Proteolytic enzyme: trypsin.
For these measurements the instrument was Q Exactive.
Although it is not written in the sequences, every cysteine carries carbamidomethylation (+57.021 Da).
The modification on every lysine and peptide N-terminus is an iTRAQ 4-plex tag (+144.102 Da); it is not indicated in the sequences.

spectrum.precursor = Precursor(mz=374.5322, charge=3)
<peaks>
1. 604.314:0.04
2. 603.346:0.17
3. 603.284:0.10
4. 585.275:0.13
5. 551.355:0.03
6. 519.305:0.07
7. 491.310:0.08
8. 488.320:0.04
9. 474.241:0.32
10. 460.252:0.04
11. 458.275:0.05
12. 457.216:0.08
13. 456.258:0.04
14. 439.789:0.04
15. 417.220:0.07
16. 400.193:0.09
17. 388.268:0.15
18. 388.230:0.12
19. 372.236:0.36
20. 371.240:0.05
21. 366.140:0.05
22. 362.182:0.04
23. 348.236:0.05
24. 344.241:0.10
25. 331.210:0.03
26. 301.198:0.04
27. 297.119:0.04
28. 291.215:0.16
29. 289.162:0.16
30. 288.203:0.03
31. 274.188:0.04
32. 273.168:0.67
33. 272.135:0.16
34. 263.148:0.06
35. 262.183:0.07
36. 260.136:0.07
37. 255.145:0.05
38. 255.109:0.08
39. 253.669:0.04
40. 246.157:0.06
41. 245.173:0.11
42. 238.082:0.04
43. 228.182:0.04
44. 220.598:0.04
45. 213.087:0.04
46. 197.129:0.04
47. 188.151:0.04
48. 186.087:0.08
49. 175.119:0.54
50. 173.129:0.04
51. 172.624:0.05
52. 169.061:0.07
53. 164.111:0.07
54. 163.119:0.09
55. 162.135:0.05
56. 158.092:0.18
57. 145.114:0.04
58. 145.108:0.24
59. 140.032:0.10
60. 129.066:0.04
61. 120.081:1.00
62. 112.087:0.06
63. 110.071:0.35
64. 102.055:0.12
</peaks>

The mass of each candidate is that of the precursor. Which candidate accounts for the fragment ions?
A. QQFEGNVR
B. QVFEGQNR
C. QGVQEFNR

B, that is, QVFEGQNR.

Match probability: 0.99
Peak labels: 102.055 (E immonium), 112.087 (R-NH3 immonium), 120.081 (F immonium), 145.108 (whole tag), 158.092 (y1-NH3), 175.119 (y1), 186.087 (internal-GQ), 245.173 (a1), 272.135 (y2-NH3), 273.168 (b1), 289.162 (y2), 344.241 (a2), 372.236 (b2), 400.193 (y3-NH3), 417.220 (y3), 457.216 (y4-NH3), 474.241 (y4), 491.310 (a3), 519.305 (b3), 585.275 (y5-H2O), 603.284 (y5)